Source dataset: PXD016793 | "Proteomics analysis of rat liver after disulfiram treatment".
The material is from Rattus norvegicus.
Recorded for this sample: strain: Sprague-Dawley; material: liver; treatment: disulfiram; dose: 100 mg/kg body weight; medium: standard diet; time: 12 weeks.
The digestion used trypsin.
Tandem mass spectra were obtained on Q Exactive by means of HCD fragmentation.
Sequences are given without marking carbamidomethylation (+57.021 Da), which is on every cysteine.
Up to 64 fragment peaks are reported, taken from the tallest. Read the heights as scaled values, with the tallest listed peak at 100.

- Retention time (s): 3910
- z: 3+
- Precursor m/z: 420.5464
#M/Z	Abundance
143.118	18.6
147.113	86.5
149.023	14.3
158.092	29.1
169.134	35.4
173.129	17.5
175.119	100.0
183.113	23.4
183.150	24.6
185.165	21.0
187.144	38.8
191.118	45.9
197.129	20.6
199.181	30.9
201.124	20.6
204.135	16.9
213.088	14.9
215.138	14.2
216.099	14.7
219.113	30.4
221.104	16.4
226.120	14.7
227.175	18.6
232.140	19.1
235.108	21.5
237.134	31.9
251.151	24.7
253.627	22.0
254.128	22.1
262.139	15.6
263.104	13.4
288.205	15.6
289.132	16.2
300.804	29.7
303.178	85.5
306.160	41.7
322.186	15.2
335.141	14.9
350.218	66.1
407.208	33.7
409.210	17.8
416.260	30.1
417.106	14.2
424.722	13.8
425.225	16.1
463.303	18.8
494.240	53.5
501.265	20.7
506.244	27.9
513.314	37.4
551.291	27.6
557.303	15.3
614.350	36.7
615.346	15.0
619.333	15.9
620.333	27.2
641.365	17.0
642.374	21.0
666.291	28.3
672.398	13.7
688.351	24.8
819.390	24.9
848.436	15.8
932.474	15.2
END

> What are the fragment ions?
175.119 is y1+ +R | 306.160 is y2+ +M | 407.208 is y3+ +T | 494.240 is y4+ +S | 666.291 is y6+ +GD | 350.218 is b3+ +LVH | 463.303 is b4+ +L | 158.092 is y1-NH3+ | 289.132 is y2-NH3+ | 185.165 is a2+

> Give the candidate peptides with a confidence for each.
LVHLMGDSTMR [high, 99%]
Probably co-isolated: INTLMHYNVR (3+, m/z 420.89): 551.291 is y4+ | 688.351 is y5+ | 819.390 is y6+ | 932.474 is y7+